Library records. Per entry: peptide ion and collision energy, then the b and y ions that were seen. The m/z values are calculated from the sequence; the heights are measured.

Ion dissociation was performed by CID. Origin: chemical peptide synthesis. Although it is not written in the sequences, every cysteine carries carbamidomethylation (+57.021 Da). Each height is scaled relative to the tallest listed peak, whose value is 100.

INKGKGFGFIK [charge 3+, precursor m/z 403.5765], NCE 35
130.602   5 y2(2+)
147.113   5 y1
228.134   11 b2
260.197   2 y2
271.176   5 b5(2+)
299.687   2 b6(2+)
306.181   3 y5(2+)
334.692   3 y6(2+)
356.229   3 b3
373.221   4 b7(2+)
413.251   1 b4
427.250   24 y8(2+)
464.287   14 y4
475.266   5 b9(2+)
491.298   99 y9(2+)
531.808   24 b10(2+)
541.346   10 b5
548.319   100 y10(2+)
611.355   3 y5
668.377   14 y6
853.493   8 y8
949.525   5 b9

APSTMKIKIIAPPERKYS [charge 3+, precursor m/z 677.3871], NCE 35
256.129   1 b3
357.177   2 b4
390.206   4 y6(2+)
397.208   2 y3
429.249   3 b8(2+)
438.732   64 y7(2+)
474.251   13 y8(2+)
485.791   11 b9(2+)
488.217   3 b5
530.793   6 y9(2+)
542.333   23 b10(2+)
553.309   5 y4
577.852   38 b11(2+)
587.335   8 y10(2+)
616.312   44 b6
626.378   10 b12(2+)
651.382   6 y11(2+)
707.924   4 y12(2+)
729.396   5 b7
739.426   4 b14(2+)
771.972   9 y13(2+)
779.405   25 y6
817.477   3 b15(2+)
837.492   10 y14(2+)
857.491   7 b8
876.457   100 y7
881.524   9 b16(2+)
888.016   13 y15(2+)
931.532   25 y16(2+)
947.495   22 y8
963.056   12 b17(2+)
970.575   6 b9
980.058   2 y17(2+)
1060.579   6 y9
1083.659   6 b10
1154.697   17 b11
1173.663   1 y10

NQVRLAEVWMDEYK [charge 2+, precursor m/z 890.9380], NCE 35
310.176   25 y2
342.177   1 b3
439.219   17 y3
455.759   4 b8(2+)
498.278   12 b4
548.799   19 b9(2+)
550.242   3 y8(2+)
554.246   19 y4
585.760   4 y9(2+)
611.362   9 b5
614.319   10 b10(2+)
642.302   5 y10(2+)
671.832   12 b11(2+)
682.399   19 b6
685.286   32 y5
720.353   8 y11(2+)
736.354   6 b12(2+)
769.887   18 y12(2+)
811.442   100 b7
817.885   19 b13(2+)
833.917   19 y13(2+)
871.365   68 y6
910.510   90 b8
970.434   26 y7
1096.590   52 b9
1099.476   13 y8
1170.514   8 y9
1227.630   44 b10
1283.598   10 y10
1342.657   81 b11
1439.699   1 y11
1471.700   64 b12
1538.767   5 y12
1634.763   26 b13

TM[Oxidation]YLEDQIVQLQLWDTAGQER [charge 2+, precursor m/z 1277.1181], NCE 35
412.154   3 b3
432.220   2 y3
489.242   17 y4
525.238   4 b4
560.279   12 y5
654.280   5 b5
661.326   33 y6
722.863   1 y12(2+)
769.307   8 b6
776.353   67 y7
897.366   9 b7
962.433   87 y8
1010.450   35 b8
1075.517   82 y9
1109.518   38 b9
1153.077   9 y19(2+)
1203.575   98 y10
1237.577   31 b10
1316.659   68 y11
1350.661   52 b11
1444.718   100 y12
1478.720   25 b12
1543.786   83 y13
1591.804   34 b13
1656.870   18 y14
1777.883   24 b14
1784.929   10 y15
1892.910   8 b15
1899.956   13 y16
1993.958   4 b16

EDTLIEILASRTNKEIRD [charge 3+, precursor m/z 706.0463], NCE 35
245.077   8 b2
290.146   1 y2
346.124   8 b3
403.230   8 y3
438.233   3 y7(2+)
459.209   6 b4
516.283   6 y8(2+)
532.273   5 y4
559.799   10 y9(2+)
572.293   6 b5
595.318   35 y10(2+)
621.340   7 b11(2+)
651.860   18 y11(2+)
660.367   10 y5
671.864   3 b12(2+)
708.402   2 y12(2+)
728.886   3 b13(2+)
772.923   93 y13(2+)
774.410   24 y6
792.933   11 b14(2+)
814.419   9 b7
829.465   100 y14(2+)
857.455   16 b15(2+)
875.458   7 y7
886.007   47 y15(2+)
927.503   17 b8
936.531   81 y16(2+)
992.047   13 b17(2+)
998.540   3 b9
1031.559   1 y8
1085.573   1 b10

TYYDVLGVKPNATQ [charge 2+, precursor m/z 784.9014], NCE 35
248.124   4 y2
265.118   1 b2
319.161   1 y3
513.801   1 y10(2+)
530.257   20 y5
543.209   4 b4
625.824   3 b11(2+)
642.277   14 b5
652.846   6 y12(2+)
658.352   100 y6
661.343   3 b12(2+)
711.867   19 b13(2+)
734.378   2 y13(2+)
755.361   28 b6
757.420   18 y7
812.383   11 b7
814.442   58 y8
911.451   71 b8
927.526   29 y9
1026.594   3 y10
1039.546   8 b9
1141.621   3 y11
1250.642   2 b11
1304.684   3 y12
1321.679   16 b12
1422.726   17 b13

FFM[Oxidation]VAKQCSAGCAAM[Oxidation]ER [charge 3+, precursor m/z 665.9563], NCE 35
295.144   17 b2
297.139   1 y5(2+)
304.162   9 y2
370.694   1 b6(2+)
377.155   18 y6(2+)
405.665   7 y7(2+)
434.723   6 b7(2+)
441.184   8 y8(2+)
442.180   32 b3
451.197   34 y3
484.700   4 y9(2+)
514.738   14 b8(2+)
522.234   61 y4
541.248   23 b4
558.254   19 b9(2+)
564.715   8 y10(2+)
593.271   96 y5
612.285   29 b5
622.284   23 b11(2+)
628.744   23 y11(2+)
692.792   30 y12(2+)
702.299   17 b12(2+)
728.310   52 y13(2+)
737.817   33 b13(2+)
740.380   3 b6
753.302   47 y6
773.336   23 b14(2+)
777.845   79 y14(2+)
810.323   94 y7
846.854   14 b15(2+)
851.362   100 y15(2+)
868.439   10 b7
881.360   30 y8
911.375   11 b16(2+)
924.897   12 y16(2+)
968.392   11 y9
1028.469   3 b8
1115.501   11 b9
1128.423   1 y10
1186.538   13 b10
1243.560   4 b11
1403.590   2 b12

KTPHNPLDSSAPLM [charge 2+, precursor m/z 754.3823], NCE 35
263.142   3 y2
360.195   47 y3
431.232   6 y4
464.262   6 b4
518.264   1 y5
574.788   7 b11(2+)
578.305   13 b5
605.296   10 y6
623.315   22 b12(2+)
639.811   4 y12(2+)
675.357   1 b6
679.857   68 b13(2+)
690.335   5 y13(2+)
720.323   2 y7
788.441   6 b7
903.468   20 b8
930.460   27 y9
990.500   5 b9
1044.503   5 y10
1077.532   8 b10
1148.569   100 b11
1278.615   12 y12